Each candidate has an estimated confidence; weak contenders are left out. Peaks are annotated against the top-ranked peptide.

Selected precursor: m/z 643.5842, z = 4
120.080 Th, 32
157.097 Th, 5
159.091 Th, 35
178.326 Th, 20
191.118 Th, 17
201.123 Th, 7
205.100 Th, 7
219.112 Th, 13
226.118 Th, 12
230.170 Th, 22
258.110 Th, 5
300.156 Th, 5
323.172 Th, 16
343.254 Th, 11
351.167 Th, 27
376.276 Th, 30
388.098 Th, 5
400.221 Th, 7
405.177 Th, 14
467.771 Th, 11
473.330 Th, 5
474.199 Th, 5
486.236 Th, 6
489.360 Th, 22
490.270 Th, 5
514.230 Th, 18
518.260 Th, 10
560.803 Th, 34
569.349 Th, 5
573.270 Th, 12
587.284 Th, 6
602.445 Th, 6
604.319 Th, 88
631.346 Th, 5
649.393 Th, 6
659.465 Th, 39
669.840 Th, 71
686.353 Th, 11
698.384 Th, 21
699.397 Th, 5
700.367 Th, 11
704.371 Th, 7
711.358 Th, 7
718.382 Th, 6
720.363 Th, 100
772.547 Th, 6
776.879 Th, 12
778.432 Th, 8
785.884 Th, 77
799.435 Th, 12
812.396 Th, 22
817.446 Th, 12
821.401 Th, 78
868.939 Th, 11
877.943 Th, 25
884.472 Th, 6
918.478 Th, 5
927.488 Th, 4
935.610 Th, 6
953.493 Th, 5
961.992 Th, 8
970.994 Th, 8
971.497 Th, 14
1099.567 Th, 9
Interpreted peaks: y1 +K[TMT6plex] 376.276, y2 +L 489.360, y3 +C[Carbamidomethyl] 649.393, y4 +E 778.432, y5++ +R 467.771, y7++ +GE 560.803, y8++ +S 604.319, y9++ +M 669.840, y10++ +T 720.363, y11++ +M 785.884, y12++ +A 821.401, y13++ +L 877.943, y15++ +SV 970.994, b2 +FA 219.112, b4 +AD 405.177, b5 +I 518.260, b6 +I 631.346, b7 +S 718.382, b8 +V 817.446, y10-H2O++ 711.358, y11-H2O++ 776.879, y12-H2O++ 812.396, y13-H2O++ 868.939, y14-H2O++ 918.478, y15-H2O++ 961.992, b7-H2O 700.367, b8-H2O 799.435, a2 191.118, a5 490.270, internal IS 201.123, internal AAD 258.110, internal ADI 300.156, Imm-F 120.080, cleaved tag 230.170, y15++ M+1 971.497
Candidate peptides: {"FAADIISVLAMTMSGEREC[Carbamidomethyl]LK[TMT6plex]": 0.99}
Calculated mass: 2570.3109 Da
Mass error: -1.3 ppm
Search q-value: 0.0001
Source protein: 26S proteasome non-ATPase regulatory subunit 2 (PSMD2, Q13200)
Neutral mass: 2570.308 Da
Residues whose order the peaks leave open: F1-A2, A3-D4, G15-E16

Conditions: The sample analysed here came from Homo sapiens. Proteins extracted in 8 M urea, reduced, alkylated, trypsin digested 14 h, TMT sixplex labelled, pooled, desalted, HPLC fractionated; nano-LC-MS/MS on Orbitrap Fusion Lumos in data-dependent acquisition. Conditions of this sample: material: cultured cells. Cleaved with trypsin. Peptides were fragmented with HCD and the spectra were recorded on Orbitrap Fusion Lumos.